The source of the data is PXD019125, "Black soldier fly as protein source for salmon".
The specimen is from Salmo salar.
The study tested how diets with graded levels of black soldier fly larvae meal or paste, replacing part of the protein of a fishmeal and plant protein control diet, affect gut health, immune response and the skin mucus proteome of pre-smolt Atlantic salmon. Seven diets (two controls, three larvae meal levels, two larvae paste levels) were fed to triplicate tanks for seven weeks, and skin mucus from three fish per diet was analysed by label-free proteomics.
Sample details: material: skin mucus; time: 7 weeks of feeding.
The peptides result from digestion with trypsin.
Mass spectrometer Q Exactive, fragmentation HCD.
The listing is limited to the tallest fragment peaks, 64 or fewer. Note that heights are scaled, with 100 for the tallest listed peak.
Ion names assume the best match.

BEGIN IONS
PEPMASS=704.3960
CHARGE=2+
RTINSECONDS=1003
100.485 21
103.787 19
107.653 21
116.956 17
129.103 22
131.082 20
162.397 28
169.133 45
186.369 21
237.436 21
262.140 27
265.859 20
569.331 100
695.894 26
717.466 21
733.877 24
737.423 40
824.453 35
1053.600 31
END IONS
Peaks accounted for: 262.140 = y(2) +DK | 569.331 = y(5) +PPI | 737.423 = y(7) +PA | 824.453 = y(8) +S | 1053.600 = y(10) +TK | 129.103 = y(1)-H2O | 131.082 = a(2)
Peptide candidates:
1) SAPVTKSPAPPIDK, fairly confident, 90%
PTMs: none; Molecular formula: C63H106N16O20; Theoretical neutral mass: 1406.7769 Da; Precursor error: +0.4 ppm; Backbone bonds with an ion: 5 of 13; Neutral mass: 1406.777 Da